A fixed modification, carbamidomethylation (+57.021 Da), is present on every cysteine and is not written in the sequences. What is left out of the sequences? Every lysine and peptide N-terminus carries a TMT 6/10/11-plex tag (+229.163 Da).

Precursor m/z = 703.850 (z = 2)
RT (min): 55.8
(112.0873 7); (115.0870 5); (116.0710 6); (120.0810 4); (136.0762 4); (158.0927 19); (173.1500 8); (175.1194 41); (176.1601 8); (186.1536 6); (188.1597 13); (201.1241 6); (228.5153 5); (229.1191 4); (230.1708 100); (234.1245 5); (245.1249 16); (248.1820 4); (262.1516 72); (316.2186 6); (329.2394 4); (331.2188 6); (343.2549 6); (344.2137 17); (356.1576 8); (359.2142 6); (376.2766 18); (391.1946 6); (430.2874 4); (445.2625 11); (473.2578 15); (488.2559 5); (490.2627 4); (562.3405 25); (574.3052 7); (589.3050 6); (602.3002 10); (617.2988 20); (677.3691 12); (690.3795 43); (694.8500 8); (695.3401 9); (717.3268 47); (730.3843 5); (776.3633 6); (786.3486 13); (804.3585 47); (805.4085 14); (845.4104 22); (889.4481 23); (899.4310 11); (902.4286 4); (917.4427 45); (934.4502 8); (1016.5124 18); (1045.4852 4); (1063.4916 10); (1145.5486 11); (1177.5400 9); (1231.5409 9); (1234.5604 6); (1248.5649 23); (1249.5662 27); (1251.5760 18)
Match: NEEDSLVESR, probability 99%
Formula: C54[13C]4H96N15[15N]O24 | Explained intensity: 68% | Bonds covered: 9 of 9 | Protein: Eukaryotic translation initiation factor 3 subunit B (PRT1, P06103) | Protein positions: 219-228 | Measured neutral mass: 1405.685 Da | Specificity: one end was not made by the enzyme | Order taken from the database: none
Assigned peaks:
175.12 → y1
262.15 → y2
391.19 → y3
490.26 → y4
690.38 → y6
805.41 → y7
934.45 → y8
1063.49 → y9
344.21 → b1
473.26 → b2
602.30 → b3
717.33 → b4
804.36 → b5
917.44 → b6
1016.51 → b7
1145.55 → b8
158.09 → y1-17
245.12 → y2-17
1045.49 → y9-18
786.35 → b5-18
899.43 → b6-18
316.22 → a1
445.26 → a2
574.31 → a3
776.36 → a5
889.45 → a6
694.85 → precursor-18^2
695.34 → precursor-17^2
201.12 → SL internal
229.12 → VE internal
112.09 → Imm-R-17
230.17 → tag ion

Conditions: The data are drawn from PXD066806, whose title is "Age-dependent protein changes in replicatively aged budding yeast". The sample was sourced from Saccharomyces cerevisiae. Recorded for this sample: strain: BY4743 (diploid); material: isolated nuclei. Proteins were proteolysed with trypsin. Spectra were acquired on Q Exactive.